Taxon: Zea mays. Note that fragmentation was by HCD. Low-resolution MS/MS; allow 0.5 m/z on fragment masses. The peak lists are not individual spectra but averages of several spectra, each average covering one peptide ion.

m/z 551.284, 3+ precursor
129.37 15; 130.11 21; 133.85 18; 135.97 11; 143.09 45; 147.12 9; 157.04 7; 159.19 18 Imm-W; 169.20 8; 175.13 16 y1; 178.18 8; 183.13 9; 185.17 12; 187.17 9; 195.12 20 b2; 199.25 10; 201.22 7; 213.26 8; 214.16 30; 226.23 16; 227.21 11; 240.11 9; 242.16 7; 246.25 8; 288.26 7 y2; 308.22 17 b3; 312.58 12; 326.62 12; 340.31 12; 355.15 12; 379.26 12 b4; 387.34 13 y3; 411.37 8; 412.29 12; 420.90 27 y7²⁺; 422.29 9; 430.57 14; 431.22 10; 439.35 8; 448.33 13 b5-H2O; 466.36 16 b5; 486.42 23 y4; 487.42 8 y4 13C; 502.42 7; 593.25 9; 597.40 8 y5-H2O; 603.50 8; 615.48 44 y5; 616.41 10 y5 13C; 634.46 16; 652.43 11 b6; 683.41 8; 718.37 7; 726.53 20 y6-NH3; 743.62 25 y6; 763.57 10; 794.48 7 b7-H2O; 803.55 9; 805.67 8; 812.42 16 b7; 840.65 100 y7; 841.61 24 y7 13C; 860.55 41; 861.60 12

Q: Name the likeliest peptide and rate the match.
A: GHLASWC[+57.0215]PQEVVLR
Conf.: confident, 99%
Close rivals: none found